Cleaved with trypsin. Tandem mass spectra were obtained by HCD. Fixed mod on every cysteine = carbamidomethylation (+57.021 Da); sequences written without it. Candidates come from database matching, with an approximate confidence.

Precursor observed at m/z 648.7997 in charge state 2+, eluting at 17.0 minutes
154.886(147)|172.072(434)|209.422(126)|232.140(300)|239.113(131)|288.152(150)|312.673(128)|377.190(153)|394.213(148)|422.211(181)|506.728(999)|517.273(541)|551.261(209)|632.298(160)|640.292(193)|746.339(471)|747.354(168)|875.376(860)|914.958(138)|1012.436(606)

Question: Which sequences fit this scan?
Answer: GNIHENDGVEGR - confident, 99%

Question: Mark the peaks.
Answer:
- 172.072: b2
- 232.140: y2
- 422.211: b4
- 506.728: y9++
- 517.273: y5
- 551.261: b5
- 632.298: y6
- 640.292: parent-NH3++
- 746.339: y7
- 875.376: y8
- 1012.436: y9

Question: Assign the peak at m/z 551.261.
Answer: m/z 551.261 is b5: the first 5 residues (GNIHE), charge 1+.

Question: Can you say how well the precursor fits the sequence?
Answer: That is an error of -0.5 ppm, since the calculated m/z is 648.8000.